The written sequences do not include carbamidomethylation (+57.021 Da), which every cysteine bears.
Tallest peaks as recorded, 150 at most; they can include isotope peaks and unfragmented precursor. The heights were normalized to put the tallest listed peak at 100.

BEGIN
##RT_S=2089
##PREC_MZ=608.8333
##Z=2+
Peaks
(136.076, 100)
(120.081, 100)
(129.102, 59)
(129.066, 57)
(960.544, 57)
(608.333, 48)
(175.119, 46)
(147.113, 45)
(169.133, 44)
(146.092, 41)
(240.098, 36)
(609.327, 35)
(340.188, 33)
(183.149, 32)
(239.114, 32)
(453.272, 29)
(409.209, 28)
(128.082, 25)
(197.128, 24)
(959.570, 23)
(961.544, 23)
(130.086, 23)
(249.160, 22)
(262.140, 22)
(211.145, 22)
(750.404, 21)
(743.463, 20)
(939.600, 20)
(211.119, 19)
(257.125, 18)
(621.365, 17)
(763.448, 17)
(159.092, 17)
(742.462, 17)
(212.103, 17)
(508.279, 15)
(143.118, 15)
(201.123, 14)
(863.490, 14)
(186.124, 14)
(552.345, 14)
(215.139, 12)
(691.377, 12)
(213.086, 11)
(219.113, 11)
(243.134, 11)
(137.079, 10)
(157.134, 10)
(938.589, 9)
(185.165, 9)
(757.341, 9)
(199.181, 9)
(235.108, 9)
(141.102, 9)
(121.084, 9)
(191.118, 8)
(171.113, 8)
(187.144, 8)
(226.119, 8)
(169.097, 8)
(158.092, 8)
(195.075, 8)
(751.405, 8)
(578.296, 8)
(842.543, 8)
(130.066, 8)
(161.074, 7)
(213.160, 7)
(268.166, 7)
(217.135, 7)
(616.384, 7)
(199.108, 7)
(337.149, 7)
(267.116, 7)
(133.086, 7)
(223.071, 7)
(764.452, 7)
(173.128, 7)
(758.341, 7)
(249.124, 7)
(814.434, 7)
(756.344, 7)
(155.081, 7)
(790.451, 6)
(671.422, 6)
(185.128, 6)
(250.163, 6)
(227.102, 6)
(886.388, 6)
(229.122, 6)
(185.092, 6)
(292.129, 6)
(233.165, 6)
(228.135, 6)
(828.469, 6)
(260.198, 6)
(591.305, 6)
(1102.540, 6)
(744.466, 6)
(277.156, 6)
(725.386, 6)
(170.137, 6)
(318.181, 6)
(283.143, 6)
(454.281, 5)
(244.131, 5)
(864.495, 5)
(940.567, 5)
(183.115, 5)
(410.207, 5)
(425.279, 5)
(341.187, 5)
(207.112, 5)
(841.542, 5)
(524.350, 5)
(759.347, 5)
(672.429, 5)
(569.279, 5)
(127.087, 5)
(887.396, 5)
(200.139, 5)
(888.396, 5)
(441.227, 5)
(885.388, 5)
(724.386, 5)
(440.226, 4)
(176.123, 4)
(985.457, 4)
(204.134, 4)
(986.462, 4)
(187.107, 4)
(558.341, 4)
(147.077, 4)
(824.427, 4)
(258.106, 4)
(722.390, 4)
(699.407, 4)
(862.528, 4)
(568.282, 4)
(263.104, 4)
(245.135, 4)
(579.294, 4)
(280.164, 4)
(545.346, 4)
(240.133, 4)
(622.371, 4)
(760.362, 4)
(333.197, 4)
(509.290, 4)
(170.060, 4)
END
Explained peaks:
147.113: y(1)
262.140: y(2)
409.209: y(3)
508.279: y(4)
621.365: y(5)
750.404: y(6)
863.490: y(7)
960.544: y(8)
257.125: b(2)
129.102: y(1)-H2O
130.086: y(1)-NH3
244.131: y(2)-H2O
239.114: b(2)-H2O
240.098: b(2)-NH3
337.149: b(3)-NH3
578.296: b(5)-H2O
691.377: b(6)-H2O
790.451: b(7)-H2O
340.188: internal PLE
453.272: internal PLEL
699.407: internal PLELVF
120.081: Imm-F
121.084: Imm-F M+1
579.294: b(5)-H2O M+1
622.371: y(5) M+1
751.405: y(6) M+1
864.495: y(7) M+1
961.544: y(8) M+1
Rank 1: QQPLELVFDK
Confidence: confident
Modified residues: none
Chemical formula: C56H89N13O17
Calculated mass: 1215.6499 Da
Matched intensity: 33%
Bond coverage: 8 of 9
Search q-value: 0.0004
Observed mass: 1215.652 Da

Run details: Enzyme used for proteolysis: trypsin. MS instrument: Q Exactive HF | fragmentation: HCD.